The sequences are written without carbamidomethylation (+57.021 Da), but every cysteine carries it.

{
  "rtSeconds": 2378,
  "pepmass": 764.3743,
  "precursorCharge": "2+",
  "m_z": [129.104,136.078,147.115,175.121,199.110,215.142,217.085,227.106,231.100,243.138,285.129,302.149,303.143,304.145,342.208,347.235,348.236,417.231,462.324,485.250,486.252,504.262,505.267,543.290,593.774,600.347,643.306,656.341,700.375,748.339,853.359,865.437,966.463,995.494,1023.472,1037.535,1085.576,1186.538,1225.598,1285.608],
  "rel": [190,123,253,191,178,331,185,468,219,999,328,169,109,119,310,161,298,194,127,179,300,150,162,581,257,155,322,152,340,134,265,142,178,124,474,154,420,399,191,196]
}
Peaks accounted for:
y1	147.12
y6	853.36
y7	966.46
y8	1023.47
y9	1186.54
y9²⁺	593.77
y10	1285.61
y10²⁺	643.31
b2	243.14
b3	342.21
b4	505.27
y1-H2O	129.10
y3-H2O	417.23
a2	215.14
imm. Y	136.08
Best hit: LEVYGICEECKK
Match confidence: 90%
Other candidates: none
Precursor mass error: +15.1 ppm | Backbone bonds with an ion: 6 of 11 | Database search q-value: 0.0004 | Protein match: Transcriptional regulator (Fur family) Peroxide operon regulator PerR (perR, A0A1D2LFS7) | Location: 136-147 | Taxon: Brochothrix thermosphacta

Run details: Sample details: material: bacterial cells; medium: meat simulation medium; time: exponential growth phase. Cleaved with trypsin. The instrument in this experiment was Q Exactive HF-X; ions were fragmented by HCD.